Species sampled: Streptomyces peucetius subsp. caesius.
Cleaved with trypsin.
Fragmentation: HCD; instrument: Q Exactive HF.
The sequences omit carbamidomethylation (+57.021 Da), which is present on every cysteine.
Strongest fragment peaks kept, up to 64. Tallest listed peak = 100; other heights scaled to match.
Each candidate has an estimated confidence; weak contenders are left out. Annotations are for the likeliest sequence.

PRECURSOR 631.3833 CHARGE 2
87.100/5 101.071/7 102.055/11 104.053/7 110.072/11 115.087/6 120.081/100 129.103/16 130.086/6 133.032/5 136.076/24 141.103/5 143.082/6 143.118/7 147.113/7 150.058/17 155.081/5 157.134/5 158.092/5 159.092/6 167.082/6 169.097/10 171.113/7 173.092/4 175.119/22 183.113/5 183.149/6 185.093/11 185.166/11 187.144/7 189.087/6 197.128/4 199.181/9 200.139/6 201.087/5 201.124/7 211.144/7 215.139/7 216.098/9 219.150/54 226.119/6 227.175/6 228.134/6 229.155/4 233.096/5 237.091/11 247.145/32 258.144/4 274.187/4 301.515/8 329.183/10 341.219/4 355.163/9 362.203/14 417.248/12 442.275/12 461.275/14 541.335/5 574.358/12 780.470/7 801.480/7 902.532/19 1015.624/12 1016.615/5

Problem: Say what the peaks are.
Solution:
  101.071 immonium Q
  120.081 immonium F
  129.103 y1-H2O
  130.086 y1-NH3
  147.113 y1
  187.144 int(IT-CO)
  197.128 int(IT-H2O)
  199.181 int(II-CO)
  200.139 int(NI-CO)
  215.139 int(IT)
  216.098 int(TN)
  219.150 a2
  227.175 int(II)
  228.134 int(NI)
  247.145 b2
  258.144 y2-NH3
  329.183 int(ITN)
  341.219 int(NII)
  362.203 y3
  461.275 b4
  574.358 y5
  801.480 b7
  902.532 y8
  1015.624 y9

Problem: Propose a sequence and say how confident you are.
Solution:
1. FVITNIIVSQK | 0.99